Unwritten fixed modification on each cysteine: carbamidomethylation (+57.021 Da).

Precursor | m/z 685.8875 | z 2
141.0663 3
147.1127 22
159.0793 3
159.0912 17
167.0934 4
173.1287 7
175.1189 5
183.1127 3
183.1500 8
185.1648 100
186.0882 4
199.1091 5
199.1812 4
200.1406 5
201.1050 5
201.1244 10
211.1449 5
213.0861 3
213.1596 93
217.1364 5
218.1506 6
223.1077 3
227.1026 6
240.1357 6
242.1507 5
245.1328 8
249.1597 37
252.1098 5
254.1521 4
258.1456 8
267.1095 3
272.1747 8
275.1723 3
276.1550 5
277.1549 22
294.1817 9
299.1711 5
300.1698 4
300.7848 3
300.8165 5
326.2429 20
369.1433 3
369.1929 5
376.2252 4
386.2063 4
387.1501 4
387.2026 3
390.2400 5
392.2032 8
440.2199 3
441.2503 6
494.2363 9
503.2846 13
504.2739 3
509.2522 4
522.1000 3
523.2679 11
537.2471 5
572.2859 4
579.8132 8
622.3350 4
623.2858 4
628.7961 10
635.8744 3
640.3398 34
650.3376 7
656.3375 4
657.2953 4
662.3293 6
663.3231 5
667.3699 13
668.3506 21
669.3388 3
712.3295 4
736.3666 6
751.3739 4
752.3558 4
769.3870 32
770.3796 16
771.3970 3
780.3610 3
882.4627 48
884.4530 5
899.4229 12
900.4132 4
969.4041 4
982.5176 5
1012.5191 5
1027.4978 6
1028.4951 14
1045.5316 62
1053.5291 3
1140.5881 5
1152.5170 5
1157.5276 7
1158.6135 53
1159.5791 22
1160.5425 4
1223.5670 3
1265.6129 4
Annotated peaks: 147.1127 -> y1 | 276.1550 -> y2 | 503.2846 -> y4 | 640.3398 -> y5 | 769.3870 -> y6 | 882.4627 -> y7 | 1045.5316 -> y8 | 523.2679 -> y8 2+ | 1158.6135 -> y9 | 579.8132 -> y9 2+ | 213.1596 -> b2 | 326.2429 -> b3 | 258.1456 -> y2-H2O | 622.3350 -> y5-H2O | 751.3739 -> y6-H2O | 752.3558 -> y6-NH3 | 1028.4951 -> y8-NH3 | 185.1648 -> a2 | 249.1597 -> IY-CO internal | 252.1098 -> HN internal | 267.1095 -> EH internal | 277.1549 -> IY internal | 376.2252 -> VIY internal | 390.2400 -> IYL internal | 494.2363 -> LEHN internal
Possible peptides:
- LVIYLEHNLEK [99%]
Mods: none | Formula: C64H103N15O18 | Matched intensity: 59% | Cleavages seen: 8 of 10 | From protein: Prosaposin (Psap, P10960) | Residues: 445-455 | Protein's organism: Rattus norvegicus | Neutral mass: 1369.760 Da | Residues the ladder does not order: L1-V2, N8-L9

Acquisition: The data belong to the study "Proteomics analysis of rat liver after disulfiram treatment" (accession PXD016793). The sample comes from Rattus norvegicus. Experimental condition: strain: Sprague-Dawley; material: liver; treatment: none (standard diet alone); dose: 0 mg/kg body weight; medium: standard diet; time: 12 weeks. Digestion: trypsin. Acquired on Q Exactive with HCD.